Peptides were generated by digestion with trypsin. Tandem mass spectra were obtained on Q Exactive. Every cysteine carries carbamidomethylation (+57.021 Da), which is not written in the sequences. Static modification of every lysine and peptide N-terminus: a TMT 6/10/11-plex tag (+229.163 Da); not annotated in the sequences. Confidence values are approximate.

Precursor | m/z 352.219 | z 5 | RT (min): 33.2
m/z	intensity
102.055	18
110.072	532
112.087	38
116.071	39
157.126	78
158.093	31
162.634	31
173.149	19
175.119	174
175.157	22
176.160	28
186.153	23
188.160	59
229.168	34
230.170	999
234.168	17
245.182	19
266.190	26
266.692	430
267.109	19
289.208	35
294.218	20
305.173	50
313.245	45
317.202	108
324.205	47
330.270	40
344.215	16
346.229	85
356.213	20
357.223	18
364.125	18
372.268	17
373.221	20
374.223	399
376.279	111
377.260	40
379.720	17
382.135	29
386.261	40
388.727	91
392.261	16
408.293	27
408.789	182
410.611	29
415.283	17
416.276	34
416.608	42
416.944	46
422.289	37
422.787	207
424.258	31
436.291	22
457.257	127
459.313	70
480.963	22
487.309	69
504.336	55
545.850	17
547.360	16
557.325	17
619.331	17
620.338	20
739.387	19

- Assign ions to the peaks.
  230.170,intact tag
110.072,immonium H
266.692,y2++
374.223,b2
422.787,b4++
175.119,y1
457.257,y5++
317.202,b1
388.727,y4++
346.229,a2
459.313,a3
487.309,b3
305.173,y5+++
324.205,y3++
112.087,immonium R-NH3
289.208,a1
424.258,y6+++
158.093,y1-NH3
382.135,internal HED
480.963,y8+++
356.213,b2-H2O
267.109,internal HE
102.055,immonium E
364.125,internal HED-H2O
379.720,y4-H2O++

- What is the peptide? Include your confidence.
  1) SGLKHEDKR, probability 0.99

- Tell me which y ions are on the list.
  y1, y2, y3, y4, y5, y6 and y8.